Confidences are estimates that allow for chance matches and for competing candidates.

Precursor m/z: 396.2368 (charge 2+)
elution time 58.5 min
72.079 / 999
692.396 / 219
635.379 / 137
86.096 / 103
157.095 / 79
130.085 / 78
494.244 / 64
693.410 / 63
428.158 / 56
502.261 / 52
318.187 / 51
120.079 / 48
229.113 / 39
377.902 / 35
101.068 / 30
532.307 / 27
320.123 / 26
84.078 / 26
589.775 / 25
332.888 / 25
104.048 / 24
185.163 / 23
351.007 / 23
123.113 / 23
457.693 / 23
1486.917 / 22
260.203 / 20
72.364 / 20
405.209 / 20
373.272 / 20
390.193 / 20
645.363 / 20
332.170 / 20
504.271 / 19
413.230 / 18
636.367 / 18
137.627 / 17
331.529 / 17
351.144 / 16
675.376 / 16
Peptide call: VGFEIVK
Reliability: medium
Precursor neutral mass: 790.459 Da
Fragment ions:
* 72.08 = imm(V)
* 692.40 = y6
* 635.38 = y5
* 86.10 = imm(L/I)
* 157.10 = b2
* 130.09 = y1-NH3
* 318.19 = y5 2+
* 120.08 = imm(F)
* 645.36 = b6
* 675.38 = y6-NH3

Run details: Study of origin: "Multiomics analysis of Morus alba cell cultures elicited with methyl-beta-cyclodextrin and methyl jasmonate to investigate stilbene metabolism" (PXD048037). The sample under study is from Morus alba. Conditions of this sample: material: suspension culture cells; extract: total protein, phenol extraction, tryptic digest; time: 24 h. Cleavage enzyme: trypsin. Mass spectrometer 6550 iFunnel Q-TOF LC/MS, fragmentation CID.